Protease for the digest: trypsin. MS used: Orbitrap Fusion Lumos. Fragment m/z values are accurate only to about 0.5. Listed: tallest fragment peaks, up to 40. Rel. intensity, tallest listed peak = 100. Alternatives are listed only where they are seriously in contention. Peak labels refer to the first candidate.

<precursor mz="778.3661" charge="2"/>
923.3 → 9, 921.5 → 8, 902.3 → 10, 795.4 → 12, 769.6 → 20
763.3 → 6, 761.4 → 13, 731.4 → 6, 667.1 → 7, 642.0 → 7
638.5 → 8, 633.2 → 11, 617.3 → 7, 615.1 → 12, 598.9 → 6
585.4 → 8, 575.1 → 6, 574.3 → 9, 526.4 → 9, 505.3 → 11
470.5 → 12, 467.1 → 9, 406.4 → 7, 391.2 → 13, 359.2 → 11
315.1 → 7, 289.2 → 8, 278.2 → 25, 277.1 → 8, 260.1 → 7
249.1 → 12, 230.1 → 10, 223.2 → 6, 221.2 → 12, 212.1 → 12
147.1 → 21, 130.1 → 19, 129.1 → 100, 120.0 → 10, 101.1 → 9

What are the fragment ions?
147.1 is y1 +K | 278.2 is y2 +M | 391.2 is y3 +L | 505.3 is y4 +N | 633.2 is y5 +Q | 761.4 is y6 +Q | 921.5 is y7 +C[+57.0215] | 230.1 is b2 +KT | 795.4 is b6 | 923.3 is b7 +Q | 129.1 is y1-H2O | 260.1 is y2-H2O | 212.1 is b2-H2O | 359.2 is b3-H2O | 617.3 is b5-H2O | 101.1 is a1 | 769.6 is precursor-H2O(2+) | 120.0 is imm F

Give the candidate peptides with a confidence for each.
KTFEEC[+57.0215]QQNLMK (confidence 99%)

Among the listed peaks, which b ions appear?
b2, b6 and b7.